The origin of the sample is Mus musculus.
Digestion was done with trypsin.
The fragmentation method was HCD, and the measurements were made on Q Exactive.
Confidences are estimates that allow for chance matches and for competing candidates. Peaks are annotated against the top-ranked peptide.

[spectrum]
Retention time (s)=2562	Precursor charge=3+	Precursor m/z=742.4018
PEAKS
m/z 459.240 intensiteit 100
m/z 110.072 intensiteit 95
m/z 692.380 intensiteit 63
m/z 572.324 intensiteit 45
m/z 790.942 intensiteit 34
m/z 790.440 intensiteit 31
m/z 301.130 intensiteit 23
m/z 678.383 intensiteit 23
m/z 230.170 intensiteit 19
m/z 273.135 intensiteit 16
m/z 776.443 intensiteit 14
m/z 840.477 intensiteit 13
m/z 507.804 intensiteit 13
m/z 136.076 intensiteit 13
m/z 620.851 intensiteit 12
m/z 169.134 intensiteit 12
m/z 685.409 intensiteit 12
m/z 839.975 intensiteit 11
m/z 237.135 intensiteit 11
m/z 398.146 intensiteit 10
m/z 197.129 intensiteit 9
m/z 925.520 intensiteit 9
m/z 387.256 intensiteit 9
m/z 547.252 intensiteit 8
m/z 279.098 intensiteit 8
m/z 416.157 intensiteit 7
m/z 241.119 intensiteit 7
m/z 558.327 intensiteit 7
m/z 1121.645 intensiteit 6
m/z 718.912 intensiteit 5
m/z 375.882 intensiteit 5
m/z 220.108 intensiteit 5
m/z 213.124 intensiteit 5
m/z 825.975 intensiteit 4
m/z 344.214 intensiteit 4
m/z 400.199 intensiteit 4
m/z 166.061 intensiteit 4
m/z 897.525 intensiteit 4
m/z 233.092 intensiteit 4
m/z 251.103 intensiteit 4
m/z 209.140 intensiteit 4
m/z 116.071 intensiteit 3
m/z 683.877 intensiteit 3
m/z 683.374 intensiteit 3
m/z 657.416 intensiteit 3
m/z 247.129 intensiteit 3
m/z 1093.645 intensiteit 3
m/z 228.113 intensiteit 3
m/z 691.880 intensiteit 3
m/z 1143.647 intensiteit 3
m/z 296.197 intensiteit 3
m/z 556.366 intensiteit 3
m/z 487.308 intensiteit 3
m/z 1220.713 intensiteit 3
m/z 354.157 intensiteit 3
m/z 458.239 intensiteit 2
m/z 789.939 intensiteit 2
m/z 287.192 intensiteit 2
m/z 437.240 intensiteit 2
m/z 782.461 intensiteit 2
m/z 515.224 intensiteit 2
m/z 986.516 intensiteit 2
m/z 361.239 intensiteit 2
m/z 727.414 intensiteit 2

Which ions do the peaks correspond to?
459.240 -> b(3), 110.072 -> Imm-H, 692.380 -> b(9)++, 572.324 -> b(7)++, 790.942 -> b(11)++ isotope, 790.440 -> b(11)++, 301.130 -> internal-HY, 230.170 -> whole tag, 273.135 -> internal-HY-CO, 840.477 -> b(12)++ isotope, 507.804 -> b(6)++, 136.076 -> Imm-Y, 620.851 -> b(8)++, 169.134 -> internal-PV-CO, 685.409 -> internal-PTK[+229.1629]E, 839.975 -> b(12)++, 237.135 -> internal-VH, 197.129 -> internal-PV, 925.520 -> internal-PTK[+229.1629]EPE[+14.0157], 547.252 -> y(4), 279.098 -> internal-YD, 416.157 -> internal-HYD, 241.119 -> internal-PE[+14.0157], 213.124 -> internal-PE[+14.0157]-CO, 344.214 -> b(2), 400.199 -> internal-VHY, 251.103 -> internal-YD-CO, 209.140 -> internal-VH-CO, 683.877 -> b(9)-H2O++ isotope, 683.374 -> b(9)-H2O++, 247.129 -> y(2), 1143.647 -> b(7), 296.197 -> internal-PVV, 556.366 -> internal-PTK[+229.1629], 487.308 -> internal-K[+229.1629]E, 287.192 -> b(1), 437.240 -> internal-PE[+14.0157]PV, 782.461 -> internal-PTK[+229.1629]EP, 515.224 -> internal-VHYD, 727.414 -> internal-K[+229.1629]EPE[+14.0157]

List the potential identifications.
[+229.1629]-GGDPTK[+229.1629]EPE[+14.0157]PVVHYDI (confidence 0.90)

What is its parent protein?
NADH dehydrogenase [ubiquinone] 1 beta subcomplex subunit 8, mitochondrial (Ndufb8, Q9D6J5), residues 171 to 186.